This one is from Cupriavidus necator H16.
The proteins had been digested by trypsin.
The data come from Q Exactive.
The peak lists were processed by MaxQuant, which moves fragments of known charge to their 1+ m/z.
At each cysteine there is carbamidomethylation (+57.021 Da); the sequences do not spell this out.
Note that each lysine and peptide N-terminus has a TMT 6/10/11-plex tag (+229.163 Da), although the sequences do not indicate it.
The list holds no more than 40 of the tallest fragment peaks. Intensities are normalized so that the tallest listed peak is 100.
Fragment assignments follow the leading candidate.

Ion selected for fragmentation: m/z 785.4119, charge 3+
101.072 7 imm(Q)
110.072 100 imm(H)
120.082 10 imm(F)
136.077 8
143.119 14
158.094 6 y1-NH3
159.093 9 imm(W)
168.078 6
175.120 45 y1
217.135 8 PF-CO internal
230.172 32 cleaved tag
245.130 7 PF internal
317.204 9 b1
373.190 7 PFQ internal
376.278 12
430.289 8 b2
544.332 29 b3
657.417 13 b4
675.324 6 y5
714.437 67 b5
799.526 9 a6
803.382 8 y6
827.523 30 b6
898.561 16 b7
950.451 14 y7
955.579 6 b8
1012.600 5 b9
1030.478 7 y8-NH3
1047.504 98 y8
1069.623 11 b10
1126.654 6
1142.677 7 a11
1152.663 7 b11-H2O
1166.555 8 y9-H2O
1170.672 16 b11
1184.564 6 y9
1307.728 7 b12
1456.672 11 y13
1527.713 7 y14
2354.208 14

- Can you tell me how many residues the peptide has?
  Its length is 20 residues.

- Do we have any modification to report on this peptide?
  No modification to report.

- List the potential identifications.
  SLNLGIAGGGTHPFQQWADR (confidence 99%)

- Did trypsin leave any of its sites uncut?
  There are none.

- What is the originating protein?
  Putative glutamate--cysteine ligase 2 (H16_A3627, Q0K5N7), residues 89 to 108.

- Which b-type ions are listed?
  b1, b2, b3, b4, b5, b6, b7, b8, b9, b10, b11 and b12.